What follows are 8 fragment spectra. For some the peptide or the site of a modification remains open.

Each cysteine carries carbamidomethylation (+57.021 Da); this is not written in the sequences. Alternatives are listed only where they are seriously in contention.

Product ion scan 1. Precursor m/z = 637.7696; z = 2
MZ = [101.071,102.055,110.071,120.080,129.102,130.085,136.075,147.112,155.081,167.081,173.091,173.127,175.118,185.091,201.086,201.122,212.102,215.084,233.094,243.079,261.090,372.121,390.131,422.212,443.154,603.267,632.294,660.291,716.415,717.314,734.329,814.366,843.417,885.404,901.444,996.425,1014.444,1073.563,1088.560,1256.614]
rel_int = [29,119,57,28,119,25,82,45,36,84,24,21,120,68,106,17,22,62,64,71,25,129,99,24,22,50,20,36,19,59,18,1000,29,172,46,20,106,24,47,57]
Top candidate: EMEAPGGPSEDR
Match probability: 0.99
Runners-up: none found
Monoisotopic mass: 1273.5245 Da
Measured neutral mass: 1273.525 Da
Marked peaks: a1+ at 102.06 | int PG at 155.08 | int PS-H2O at 167.08 | int EA-CO at 173.09 | y1+ at 175.12 | int PS at 185.09 | int EA at 201.09 | int PGG at 212.10 | a2+ at 233.09 | b2-H2O+ at 243.08 | b2+ at 261.09 | b3-H2O+ at 372.12 | b3+ at 390.13 | b4-H2O+ at 443.15 | y5+ at 603.27 | y6+ at 660.29 | y7+ at 717.31 | y8+ at 814.37 | y9+ at 885.40 | y10-H2O+ at 996.43 | y10+ at 1014.44

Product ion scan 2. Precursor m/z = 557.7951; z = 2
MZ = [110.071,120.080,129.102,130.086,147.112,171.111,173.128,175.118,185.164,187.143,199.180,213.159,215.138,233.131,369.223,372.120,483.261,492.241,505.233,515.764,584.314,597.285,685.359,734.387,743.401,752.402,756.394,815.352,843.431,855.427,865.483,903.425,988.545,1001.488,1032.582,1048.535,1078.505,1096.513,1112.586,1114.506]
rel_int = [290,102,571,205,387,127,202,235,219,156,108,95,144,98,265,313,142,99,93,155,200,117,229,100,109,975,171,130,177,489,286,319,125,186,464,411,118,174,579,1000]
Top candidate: LGTSATTNPPR
Match probability: 0.99
Runners-up: none found
Monoisotopic mass: 1113.5778 Da
Measured neutral mass: 1113.576 Da
Marked peaks: b2+ at 171.11 | y1+ at 175.12 | y3+ at 369.22 | y4+ at 483.26 | y10-H2O++ at 492.24 | y5+ at 584.31 | y6+ at 685.36 | y7+ at 756.39 | b9+ at 843.43 | y10+ at 1001.49

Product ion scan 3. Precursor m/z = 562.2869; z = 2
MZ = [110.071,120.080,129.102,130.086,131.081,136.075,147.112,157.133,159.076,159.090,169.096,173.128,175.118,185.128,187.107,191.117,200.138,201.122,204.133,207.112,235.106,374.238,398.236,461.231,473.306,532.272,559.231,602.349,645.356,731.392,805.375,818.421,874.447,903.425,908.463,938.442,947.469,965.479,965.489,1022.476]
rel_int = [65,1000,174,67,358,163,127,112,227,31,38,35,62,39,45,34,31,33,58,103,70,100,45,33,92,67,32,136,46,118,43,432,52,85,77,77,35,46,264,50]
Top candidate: SAFSEEVNIK
Match probability: 0.99
Runners-up: none found
Monoisotopic mass: 1122.5557 Da
Measured neutral mass: 1122.559 Da
Marked peaks: imm. F at 120.08 | y1-H2O+ at 129.10 | y1-NH3+ at 130.09 | a2+ at 131.08 | y1+ at 147.11 | b2+ at 159.08 | int FS-CO at 207.11 | int FS at 235.11 | y3+ at 374.24 | y4+ at 473.31 | y5+ at 602.35 | y6+ at 731.39 | y7+ at 818.42 | y8+ at 965.49

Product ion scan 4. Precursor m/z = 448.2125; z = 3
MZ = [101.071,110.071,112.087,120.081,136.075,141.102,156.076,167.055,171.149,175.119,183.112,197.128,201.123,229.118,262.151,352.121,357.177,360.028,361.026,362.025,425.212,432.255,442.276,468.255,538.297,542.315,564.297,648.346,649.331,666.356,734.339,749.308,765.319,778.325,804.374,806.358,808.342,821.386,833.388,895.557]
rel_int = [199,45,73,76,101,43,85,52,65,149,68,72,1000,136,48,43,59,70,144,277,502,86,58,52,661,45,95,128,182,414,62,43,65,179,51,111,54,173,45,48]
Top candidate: no reliable match
Measured neutral mass: 1341.616 Da

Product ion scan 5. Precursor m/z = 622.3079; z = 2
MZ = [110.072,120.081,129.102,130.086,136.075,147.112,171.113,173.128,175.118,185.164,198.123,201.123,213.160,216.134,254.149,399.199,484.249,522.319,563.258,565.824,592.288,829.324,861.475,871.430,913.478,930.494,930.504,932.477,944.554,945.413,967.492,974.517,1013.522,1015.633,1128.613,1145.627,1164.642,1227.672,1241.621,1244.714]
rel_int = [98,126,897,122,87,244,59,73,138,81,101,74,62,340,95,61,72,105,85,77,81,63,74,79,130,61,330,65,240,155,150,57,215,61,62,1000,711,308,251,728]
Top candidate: no reliable match
Measured neutral mass: 1242.601 Da

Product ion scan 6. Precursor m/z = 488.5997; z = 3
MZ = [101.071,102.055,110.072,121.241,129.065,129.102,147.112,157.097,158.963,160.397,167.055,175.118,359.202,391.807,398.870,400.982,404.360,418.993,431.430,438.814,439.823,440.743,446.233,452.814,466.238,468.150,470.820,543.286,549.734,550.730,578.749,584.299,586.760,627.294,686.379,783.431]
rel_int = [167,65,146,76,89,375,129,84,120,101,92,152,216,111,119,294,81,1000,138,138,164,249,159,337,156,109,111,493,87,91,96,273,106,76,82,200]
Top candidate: TKGEPAPPPGKAGEK
Match probability: 0.90
Runners-up: none found
Monoisotopic mass: 1462.7780 Da
Measured neutral mass: 1462.777 Da
Marked peaks: imm. E at 102.06 | y1-H2O+ at 129.10 | y1+ at 147.11 | y9++ at 440.74 | b6+ at 584.30 | y7+ at 686.38 | y8+ at 783.43

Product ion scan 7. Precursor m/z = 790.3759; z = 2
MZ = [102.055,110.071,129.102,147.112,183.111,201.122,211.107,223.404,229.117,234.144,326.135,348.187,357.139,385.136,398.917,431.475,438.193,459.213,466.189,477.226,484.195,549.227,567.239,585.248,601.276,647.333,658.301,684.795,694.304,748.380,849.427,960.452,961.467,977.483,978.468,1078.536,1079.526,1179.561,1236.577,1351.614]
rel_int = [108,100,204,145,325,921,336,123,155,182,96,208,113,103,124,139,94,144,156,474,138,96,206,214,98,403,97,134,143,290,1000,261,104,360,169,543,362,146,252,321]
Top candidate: unassigned
Measured neutral mass: 1578.737 Da

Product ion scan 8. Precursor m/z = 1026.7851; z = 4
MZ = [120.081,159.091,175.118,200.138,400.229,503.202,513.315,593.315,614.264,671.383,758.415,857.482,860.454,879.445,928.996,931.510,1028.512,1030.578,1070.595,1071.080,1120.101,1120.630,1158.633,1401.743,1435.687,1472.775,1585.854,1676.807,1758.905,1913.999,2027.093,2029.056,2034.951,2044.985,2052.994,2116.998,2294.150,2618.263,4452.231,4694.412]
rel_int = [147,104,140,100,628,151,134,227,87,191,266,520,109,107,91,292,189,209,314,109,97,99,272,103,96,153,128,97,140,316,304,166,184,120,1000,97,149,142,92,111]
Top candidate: RHEGLPGLAVQWGAIGDVGILVETM[+15.9949]STNDTIVSGTLPQR
Match probability: 0.99
Runners-up: none found
Monoisotopic mass: 4103.1110 Da
Measured neutral mass: 4103.111 Da
Marked peaks: imm. W at 159.09 | y1+ at 175.12 | y3+ at 400.23 | y4+ at 513.32 | b5+ at 593.32 | y6+ at 671.38 | y7+ at 758.42 | y8+ at 857.48 | b17++ at 879.45 | b18++ at 929.00 | b9+ at 931.51 | b10+ at 1030.58 | b21++ at 1070.60 | b11+ at 1158.63 | b13+ at 1401.74 | b14+ at 1472.78 | b15+ at 1585.85 | b19+ at 1914.00 | b20+ at 2027.09

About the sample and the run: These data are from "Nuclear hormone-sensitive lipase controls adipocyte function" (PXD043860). Source species: Homo sapiens. Proteolytic enzyme: trypsin. Data acquired on Q Exactive. Charge deconvolution was applied to those fragments whose charge was readable.